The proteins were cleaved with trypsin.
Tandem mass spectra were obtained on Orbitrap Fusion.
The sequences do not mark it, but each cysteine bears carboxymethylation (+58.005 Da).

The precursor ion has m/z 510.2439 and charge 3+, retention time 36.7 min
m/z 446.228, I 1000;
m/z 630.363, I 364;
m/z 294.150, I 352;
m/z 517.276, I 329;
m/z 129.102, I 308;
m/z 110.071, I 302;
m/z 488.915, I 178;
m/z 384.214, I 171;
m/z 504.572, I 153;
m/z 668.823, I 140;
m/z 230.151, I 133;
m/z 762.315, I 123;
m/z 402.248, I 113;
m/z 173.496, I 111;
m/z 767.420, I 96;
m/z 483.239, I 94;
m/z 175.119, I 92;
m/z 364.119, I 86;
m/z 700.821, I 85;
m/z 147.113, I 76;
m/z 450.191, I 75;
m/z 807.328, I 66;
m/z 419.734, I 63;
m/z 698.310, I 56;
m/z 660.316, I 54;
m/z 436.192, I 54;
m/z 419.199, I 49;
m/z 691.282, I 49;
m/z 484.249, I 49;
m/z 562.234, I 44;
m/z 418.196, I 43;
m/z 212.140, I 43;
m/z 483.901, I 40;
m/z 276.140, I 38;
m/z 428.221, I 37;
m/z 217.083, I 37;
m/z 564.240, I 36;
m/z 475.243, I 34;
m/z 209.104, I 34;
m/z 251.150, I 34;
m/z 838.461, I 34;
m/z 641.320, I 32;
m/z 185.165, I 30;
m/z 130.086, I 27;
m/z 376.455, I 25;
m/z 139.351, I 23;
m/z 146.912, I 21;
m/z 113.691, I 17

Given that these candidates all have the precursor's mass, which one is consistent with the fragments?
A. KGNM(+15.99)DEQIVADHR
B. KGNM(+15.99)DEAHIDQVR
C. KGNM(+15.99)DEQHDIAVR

Option B, KGNM(+15.99)DEAHIDQVR. How many b and y ions does each candidate match? 7 for A, 14 for B and 7 for C.

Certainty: 0.99
Fragment annotation: 110.071 Imm-H | 175.119 y1 | 209.104 internal-AH | 251.150 internal-HI | 384.214 y6++ | 402.248 y3 | 419.734 y7++ | 450.191 b8++ | 484.249 y8++ | 488.915 p-CH4SO+++ | 504.572 p-NH3+++ | 517.276 y4 | 562.234 b5 | 630.363 y5 | 668.823 y12-CH4SO++ | 691.282 b6 | 700.821 y12++ | 762.315 b7 | 767.420 y6 | 838.461 y7